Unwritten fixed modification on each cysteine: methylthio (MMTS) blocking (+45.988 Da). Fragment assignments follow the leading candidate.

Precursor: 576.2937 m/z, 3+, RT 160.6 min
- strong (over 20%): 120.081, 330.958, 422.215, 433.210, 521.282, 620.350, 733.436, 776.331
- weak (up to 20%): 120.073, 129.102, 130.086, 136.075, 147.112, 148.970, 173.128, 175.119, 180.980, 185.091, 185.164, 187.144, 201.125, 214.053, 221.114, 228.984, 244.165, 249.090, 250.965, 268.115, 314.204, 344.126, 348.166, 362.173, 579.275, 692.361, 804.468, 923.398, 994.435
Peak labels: 120.081 -> imm. F | 175.119 -> y1 | 185.091 -> b2-CH4SO | 249.090 -> b2 | 344.126 -> internal PMD | 348.166 -> y2-NH3 | 362.173 -> b3 | 422.215 -> y3 | 433.210 -> b4 | 521.282 -> y4 | 620.350 -> y5 | 733.436 -> y6 | 776.331 -> b7 | 804.468 -> y7 | 923.398 -> b8 | 994.435 -> b9
Possible sequences:
1. TM[Oxidation]LAPMDFAIVVGW[Trp->Kynurenin]R (90%)
Modified residues: oxidation on M2 and oxidation to kynurenine on W14; Chemical formula: C78H123N19O21S2; Error: +0.6 ppm; Intensity explained: 67%; Cleavages seen: 10 of 14; Source protein: Fatty acid synthase subunit beta (FAS1, P07149); Residues: 1318-1332; Organism: Saccharomyces cerevisiae

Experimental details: Sample organism: Saccharomyces cerevisiae. Experimental condition: material: whole cell lysate, affinity pulldown eluate; medium: YPD; time: mid-exponential phase. Digest: trypsin. Instrument | Q Exactive.